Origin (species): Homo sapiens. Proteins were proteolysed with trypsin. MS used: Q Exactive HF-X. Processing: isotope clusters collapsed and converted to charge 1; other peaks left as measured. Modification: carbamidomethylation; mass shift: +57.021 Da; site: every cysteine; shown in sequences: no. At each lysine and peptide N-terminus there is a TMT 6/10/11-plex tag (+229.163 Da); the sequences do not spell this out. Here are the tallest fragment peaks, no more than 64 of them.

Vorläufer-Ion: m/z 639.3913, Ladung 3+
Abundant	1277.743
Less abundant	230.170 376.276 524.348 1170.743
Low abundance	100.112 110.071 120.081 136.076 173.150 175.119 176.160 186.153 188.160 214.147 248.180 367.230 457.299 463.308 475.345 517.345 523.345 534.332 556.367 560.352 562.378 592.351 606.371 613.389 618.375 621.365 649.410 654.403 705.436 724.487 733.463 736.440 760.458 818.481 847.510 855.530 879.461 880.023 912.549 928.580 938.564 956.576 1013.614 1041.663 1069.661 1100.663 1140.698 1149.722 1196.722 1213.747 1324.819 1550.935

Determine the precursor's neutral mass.
By the relation M = (m/z − 1.00728) × 3, M is 1915.152 Da.

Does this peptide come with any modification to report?
No modification to report.

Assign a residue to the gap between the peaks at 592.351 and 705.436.
Observed difference: 113.085. Matching residue: leucine or isoleucine (L/I). Residue mass: 113.084.

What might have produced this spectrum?
HKMTIAALESK (firm)

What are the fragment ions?
- 110.071: imm H
- 230.170: cleaved tag
- 367.230: b1
- 376.276: y1
- 463.308: y2
- 592.351: y3
- 606.371: b7^2
- 654.403: b8-NH3^2
- 705.436: y4
- 724.487: b2
- 847.510: y6
- 855.530: b3
- 928.580: a4
- 938.564: b4-H2O
- 956.576: b4
- 1041.663: a5
- 1069.661: b5
- 1140.698: b6
- 1324.819: b8

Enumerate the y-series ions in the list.
y1, y2, y3, y4 and y6.

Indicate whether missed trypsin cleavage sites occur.
Missed after K2; count 1.

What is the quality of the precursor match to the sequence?
The computed m/z is 639.3917; the error is therefore -0.7 ppm.

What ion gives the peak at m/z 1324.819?
The ion at m/z 1324.819 is b8, corresponding to the first 8 residues (HKMTIAAL), charge 1+.